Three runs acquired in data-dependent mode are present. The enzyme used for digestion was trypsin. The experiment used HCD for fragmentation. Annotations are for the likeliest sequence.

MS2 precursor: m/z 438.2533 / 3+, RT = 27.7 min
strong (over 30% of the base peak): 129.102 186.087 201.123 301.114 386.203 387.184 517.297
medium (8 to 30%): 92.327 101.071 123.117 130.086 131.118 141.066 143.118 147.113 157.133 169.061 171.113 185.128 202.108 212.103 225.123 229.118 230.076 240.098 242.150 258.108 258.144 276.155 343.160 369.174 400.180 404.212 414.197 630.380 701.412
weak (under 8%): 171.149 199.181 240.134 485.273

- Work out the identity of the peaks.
  y(1) (147.113), y(2) (276.155), y(3) (404.212), y(4) (517.297), y(5) (630.380), y(6) (701.412), b(2) (186.087), b(3) (301.114), b(4) (414.197), y(1)-18 (129.102), y(1)-17 (130.086), y(2)-18 (258.144), y(3)-18 (386.203), y(3)-17 (387.184), b(2)-17 (169.061), VA-28 internal (143.118), AL-28 internal (157.133), VA internal (171.113), AL internal (185.128), DI-28 internal (201.123), DI internal (229.118), ND internal (230.076), QE-18 internal (240.098), LQ internal (242.150), QE internal (258.108), NDI internal (343.160), Imm-Q (101.071)

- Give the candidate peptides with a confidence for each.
  ANDIVVALLQEK
Match probability: 0.99
Competing matches: none